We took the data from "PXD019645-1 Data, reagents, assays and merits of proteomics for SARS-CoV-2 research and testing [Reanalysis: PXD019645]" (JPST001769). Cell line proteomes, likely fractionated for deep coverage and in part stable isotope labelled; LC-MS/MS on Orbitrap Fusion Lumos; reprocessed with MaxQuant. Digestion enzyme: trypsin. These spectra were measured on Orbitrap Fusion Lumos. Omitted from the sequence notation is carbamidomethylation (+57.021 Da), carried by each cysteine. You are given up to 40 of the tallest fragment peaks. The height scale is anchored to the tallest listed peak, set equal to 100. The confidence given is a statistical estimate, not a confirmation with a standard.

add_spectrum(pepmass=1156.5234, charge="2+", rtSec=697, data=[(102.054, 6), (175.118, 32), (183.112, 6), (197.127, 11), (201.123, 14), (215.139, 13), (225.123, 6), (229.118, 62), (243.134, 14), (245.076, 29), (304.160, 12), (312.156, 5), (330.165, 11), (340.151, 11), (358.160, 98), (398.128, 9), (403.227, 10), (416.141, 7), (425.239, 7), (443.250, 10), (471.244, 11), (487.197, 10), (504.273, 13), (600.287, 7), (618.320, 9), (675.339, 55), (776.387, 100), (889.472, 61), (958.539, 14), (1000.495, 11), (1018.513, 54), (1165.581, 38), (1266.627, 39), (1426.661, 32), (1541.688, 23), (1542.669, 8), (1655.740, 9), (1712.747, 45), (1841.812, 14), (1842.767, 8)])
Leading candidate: LDEIEGNDCTFEITGNTVER, very strong
Calculated monoisotopic mass: 2311.0274 Da
Cleavages seen: 18 of 19
Residues whose order the peaks leave open: L1-D2
Annotated peaks: 776.39 -> y7, 358.16 -> b3, 229.12 -> b2, 889.47 -> y8, 675.34 -> y6, 1018.51 -> y9, 1712.75 -> y15, 1266.63 -> y11, 1165.58 -> y10, 175.12 -> y1, 1426.66 -> y12, 245.08 -> DE internal, 1541.69 -> y13, 201.12 -> a2, 243.13 -> EI internal, 215.14 -> IT internal, 504.27 -> y4, 304.16 -> y2, 340.15 -> b3-18, 330.17 -> a3, 1000.50 -> y9-18, 197.13 -> IT-18 internal, 471.24 -> b4, 403.23 -> y3, 443.25 -> a4, 618.32 -> y5, 1655.74 -> y14, 600.29 -> b5, 416.14 -> EGND internal, 102.05 -> Imm-E, 225.12 -> EI-18 internal